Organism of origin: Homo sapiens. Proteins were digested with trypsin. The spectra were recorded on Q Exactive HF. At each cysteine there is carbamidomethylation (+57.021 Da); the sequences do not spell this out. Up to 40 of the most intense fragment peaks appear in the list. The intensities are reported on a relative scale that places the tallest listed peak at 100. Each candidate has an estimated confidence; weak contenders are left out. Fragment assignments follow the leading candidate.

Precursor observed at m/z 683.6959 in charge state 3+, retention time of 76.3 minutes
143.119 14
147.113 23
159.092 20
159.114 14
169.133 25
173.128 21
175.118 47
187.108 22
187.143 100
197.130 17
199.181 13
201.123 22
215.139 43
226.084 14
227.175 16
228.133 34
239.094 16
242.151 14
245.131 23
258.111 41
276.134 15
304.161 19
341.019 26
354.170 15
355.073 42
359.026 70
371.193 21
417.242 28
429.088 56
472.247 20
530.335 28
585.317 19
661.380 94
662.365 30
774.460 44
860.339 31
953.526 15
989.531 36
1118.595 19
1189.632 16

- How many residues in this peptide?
  The peptide is 17 residues long.

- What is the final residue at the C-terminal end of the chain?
  Arginine, R.

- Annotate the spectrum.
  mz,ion
175.118,y1 +R
304.161,y2 +E
417.242,y3 +L
530.335,y4 +L
661.380,y5 +M
774.460,y6 +I
989.531,y8 +NT
1118.595,y9 +E
1189.632,y10 +A
215.139,b2 +TL
472.247,b4 +QE
585.317,b5 +I
197.130,b2-H2O
187.143,a2
199.181,internal-LL-CO
227.175,internal-LL
242.151,internal-LQ
245.131,internal-IM
258.111,internal-QE
276.134,internal-FQ
371.193,internal-LQE

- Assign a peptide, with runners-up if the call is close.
  #1 TLQEIFQAENTIMLLER, probability 0.99

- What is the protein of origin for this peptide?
  Tektin-5 (TEKT5, Q96M29), residues 363 to 379.

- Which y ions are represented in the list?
  y1, y2, y3, y4, y5, y6, y8, y9 and y10.